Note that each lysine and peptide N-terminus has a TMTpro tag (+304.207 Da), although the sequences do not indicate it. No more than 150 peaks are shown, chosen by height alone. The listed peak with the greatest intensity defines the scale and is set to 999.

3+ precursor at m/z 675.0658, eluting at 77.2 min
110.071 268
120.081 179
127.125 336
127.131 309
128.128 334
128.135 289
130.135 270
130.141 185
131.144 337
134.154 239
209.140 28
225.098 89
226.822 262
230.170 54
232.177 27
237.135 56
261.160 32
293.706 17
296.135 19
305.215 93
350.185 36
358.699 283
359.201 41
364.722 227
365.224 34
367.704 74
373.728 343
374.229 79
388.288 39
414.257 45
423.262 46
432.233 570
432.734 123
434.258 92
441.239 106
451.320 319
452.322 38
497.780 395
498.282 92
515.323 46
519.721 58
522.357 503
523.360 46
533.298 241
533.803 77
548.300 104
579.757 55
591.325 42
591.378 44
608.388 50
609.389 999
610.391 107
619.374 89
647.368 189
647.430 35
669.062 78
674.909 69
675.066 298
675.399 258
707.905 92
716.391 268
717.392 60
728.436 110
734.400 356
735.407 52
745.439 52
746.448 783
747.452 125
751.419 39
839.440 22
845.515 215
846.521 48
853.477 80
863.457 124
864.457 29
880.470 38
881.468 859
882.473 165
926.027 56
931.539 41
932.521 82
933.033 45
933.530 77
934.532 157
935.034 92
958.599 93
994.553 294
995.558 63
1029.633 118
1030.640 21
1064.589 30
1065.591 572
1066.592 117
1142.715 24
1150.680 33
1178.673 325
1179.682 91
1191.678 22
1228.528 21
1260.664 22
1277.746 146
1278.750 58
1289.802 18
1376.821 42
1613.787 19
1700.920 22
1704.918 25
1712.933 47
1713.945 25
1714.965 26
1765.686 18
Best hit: ENVSFIALVHSAK
Confidence in the match: 99%
Lower-ranked matches: none found
Precursor error: -0.2 ppm | Share of listed intensity explained: 77% | Bond coverage: 12 of 12 | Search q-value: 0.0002 | Observed mass: 2022.176 Da | Residues the ladder does not order: none
Annotated peaks:
m/z 451.320: y1 +K
m/z 522.357: y2 +A
m/z 609.389: y3 +S
m/z 746.448: y4 +H
m/z 373.728: y4 2+
m/z 845.515: y5 +V
m/z 423.262: y5 2+
m/z 958.599: y6 +L
m/z 1029.633: y7 +A
m/z 515.323: y7 2+
m/z 1142.715: y8 +I
m/z 1376.821: y10 +SF
m/z 434.258: b1 +E
m/z 548.300: b2 +N
m/z 647.368: b3 +V
m/z 734.400: b4 +S
m/z 881.468: b5 +F
m/z 994.553: b6 +I
m/z 1065.591: b7 +A
m/z 1178.673: b8 +L
m/z 1277.746: b9 +V
m/z 707.905: b10 2+ +H
m/z 751.419: b11 2+ +S
m/z 591.378: y3-H2O
m/z 728.436: y4-H2O
m/z 364.722: y4-H2O 2+
m/z 414.257: y5-H2O 2+
m/z 716.391: b4-H2O
m/z 863.457: b5-H2O
m/z 619.374: a3
m/z 853.477: a5
m/z 1150.680: a8
m/z 669.062: precursor-H2O 3+
m/z 675.066: precursor 3+
m/z 209.140: VH-CO internal
m/z 225.098: HS internal
m/z 237.135: VH internal
m/z 261.160: FI internal
m/z 296.135: HSA internal
m/z 110.071: immonium H
m/z 120.081: immonium F
m/z 305.215: intact tag
m/z 127.125: tag reporter
m/z 127.131: tag reporter
m/z 128.128: tag reporter
m/z 128.135: tag reporter
m/z 130.135: tag reporter
m/z 130.141: tag reporter
m/z 131.144: tag reporter
m/z 134.154: tag reporter
m/z 365.224: y4-H2O 2+ isotope
m/z 374.229: y4 2+ isotope
m/z 452.322: y1 isotope
m/z 523.360: y2 isotope
m/z 610.391: y3 isotope
m/z 675.399: precursor 3+ isotope
m/z 717.392: b4-H2O isotope
m/z 735.407: b4 isotope
m/z 747.452: y4 isotope
m/z 846.521: y5 isotope
m/z 864.457: b5-H2O isotope
m/z 882.473: b5 isotope
m/z 995.558: b6 isotope
m/z 1030.640: y7 isotope
m/z 1066.592: b7 isotope
m/z 1179.682: b8 isotope
m/z 1278.750: b9 isotope

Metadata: Protease used: trypsin. Spectra were acquired on Orbitrap Fusion Lumos.